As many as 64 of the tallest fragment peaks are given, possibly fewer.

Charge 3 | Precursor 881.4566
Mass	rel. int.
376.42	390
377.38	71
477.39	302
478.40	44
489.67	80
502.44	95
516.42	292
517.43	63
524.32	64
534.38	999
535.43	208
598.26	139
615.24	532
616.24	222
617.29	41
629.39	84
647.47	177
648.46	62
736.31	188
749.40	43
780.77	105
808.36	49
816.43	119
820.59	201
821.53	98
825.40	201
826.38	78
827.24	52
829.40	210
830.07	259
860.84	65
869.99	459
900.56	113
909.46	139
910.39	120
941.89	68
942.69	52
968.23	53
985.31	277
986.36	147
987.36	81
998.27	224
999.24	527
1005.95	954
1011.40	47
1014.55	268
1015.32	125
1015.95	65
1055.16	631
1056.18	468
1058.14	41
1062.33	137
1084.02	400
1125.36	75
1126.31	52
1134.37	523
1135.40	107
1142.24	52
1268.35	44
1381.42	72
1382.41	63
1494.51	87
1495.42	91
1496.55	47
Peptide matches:
  NNLC(cam)LPIC(cam)PPNIESMEILGTK(tmt) (highly likely)
Monoisotopic mass: 2641.3481 Da
Intensity explained: 59%
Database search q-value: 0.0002
Protein's organism: Mus musculus
Residues the ladder does not order: N1-L5, P6-I7, P10-E16
Peak identities:
534.38  y3
1055.16  b18(2+)
615.24  b5
1134.37  b20(2+)
1084.02  b19(2+)
376.42  y1
477.39  y2
516.42  y3-H2O
985.31  b8
1014.55  y16(2+)
616.24  b5 M+1
829.40  y13(2+)
535.43  y3 M+1
825.40  b7
820.59  y13-H2O(2+)
647.47  y4
986.36  b8 M+1
909.46  y14(2+)
598.26  b5-NH3
1062.33  y17-H2O(2+)
900.56  y14-H2O(2+)
780.77  y12(2+)
629.39  y4-H2O
826.38  b7 M+1
377.38  y1 M+1
941.89  b16(2+)
648.46  y4 M+1
1142.24  y18-H2O(2+)
808.36  b7-NH3
478.40  y2 M+1

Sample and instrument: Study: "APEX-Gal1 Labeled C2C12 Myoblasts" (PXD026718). This sample is of Mus musculus origin. Experimental condition: strain: C2C12; material: myoblast cells; treatment: APEX-galectin-1 proximity labeling; extract: streptavidin enrichment of biotinylated proteins. Proteins were subjected to digestion with trypsin. Which instrument and fragmentation? Orbitrap Fusion and CID. MS2 resolution: low (0.5 m/z tolerance).